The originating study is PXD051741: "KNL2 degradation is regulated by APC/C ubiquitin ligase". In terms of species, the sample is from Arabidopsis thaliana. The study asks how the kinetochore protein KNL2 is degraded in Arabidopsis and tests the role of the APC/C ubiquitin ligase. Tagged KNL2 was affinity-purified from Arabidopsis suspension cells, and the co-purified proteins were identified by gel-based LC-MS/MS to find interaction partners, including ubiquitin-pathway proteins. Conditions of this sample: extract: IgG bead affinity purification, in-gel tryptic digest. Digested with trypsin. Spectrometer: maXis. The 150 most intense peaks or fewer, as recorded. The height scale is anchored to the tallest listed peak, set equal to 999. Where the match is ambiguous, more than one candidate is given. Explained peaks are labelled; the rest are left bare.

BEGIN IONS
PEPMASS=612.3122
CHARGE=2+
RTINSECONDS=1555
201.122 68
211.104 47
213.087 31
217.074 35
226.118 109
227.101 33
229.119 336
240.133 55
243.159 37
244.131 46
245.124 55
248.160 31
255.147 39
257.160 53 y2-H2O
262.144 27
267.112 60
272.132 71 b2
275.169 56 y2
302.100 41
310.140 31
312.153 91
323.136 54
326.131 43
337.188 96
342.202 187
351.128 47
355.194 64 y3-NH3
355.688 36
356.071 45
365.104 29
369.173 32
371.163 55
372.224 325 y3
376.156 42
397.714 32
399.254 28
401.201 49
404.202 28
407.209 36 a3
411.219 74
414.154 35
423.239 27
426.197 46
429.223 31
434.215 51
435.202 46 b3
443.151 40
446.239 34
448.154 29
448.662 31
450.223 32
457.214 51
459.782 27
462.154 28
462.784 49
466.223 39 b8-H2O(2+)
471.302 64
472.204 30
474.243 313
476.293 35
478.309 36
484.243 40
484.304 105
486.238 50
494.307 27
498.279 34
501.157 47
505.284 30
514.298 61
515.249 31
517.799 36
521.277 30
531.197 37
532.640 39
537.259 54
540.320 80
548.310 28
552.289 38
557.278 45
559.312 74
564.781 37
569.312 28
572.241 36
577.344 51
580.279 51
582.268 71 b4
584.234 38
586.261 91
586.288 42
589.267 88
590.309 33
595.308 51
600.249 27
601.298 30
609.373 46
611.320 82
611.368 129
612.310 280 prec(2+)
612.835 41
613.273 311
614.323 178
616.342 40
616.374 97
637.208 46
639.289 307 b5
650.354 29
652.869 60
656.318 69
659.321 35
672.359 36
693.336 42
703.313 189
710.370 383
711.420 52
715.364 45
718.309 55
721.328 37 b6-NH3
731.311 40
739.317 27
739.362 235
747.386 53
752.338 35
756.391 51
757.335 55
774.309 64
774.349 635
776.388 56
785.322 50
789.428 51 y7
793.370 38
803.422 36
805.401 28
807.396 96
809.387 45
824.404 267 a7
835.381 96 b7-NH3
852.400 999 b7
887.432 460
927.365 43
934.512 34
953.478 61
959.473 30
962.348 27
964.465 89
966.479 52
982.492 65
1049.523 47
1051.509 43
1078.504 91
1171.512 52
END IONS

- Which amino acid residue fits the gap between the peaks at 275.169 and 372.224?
  Observed 97.055, residue mass 97.053, matched to proline (P).

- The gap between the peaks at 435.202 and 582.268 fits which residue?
  The interval measures 147.066 and matches phenylalanine (F), residue mass 147.068.

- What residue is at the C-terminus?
  K, lysine.

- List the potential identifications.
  {"RDYFGVNPQK": "confident, 99%"}

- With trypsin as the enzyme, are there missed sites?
  1, on the C-terminal side of R1.

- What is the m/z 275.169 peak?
  For m/z 275.169, the assignment is y2: the last 2 residues (QK), charge 1+.

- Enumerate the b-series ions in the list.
  b2, b3, b4, b5 and b7.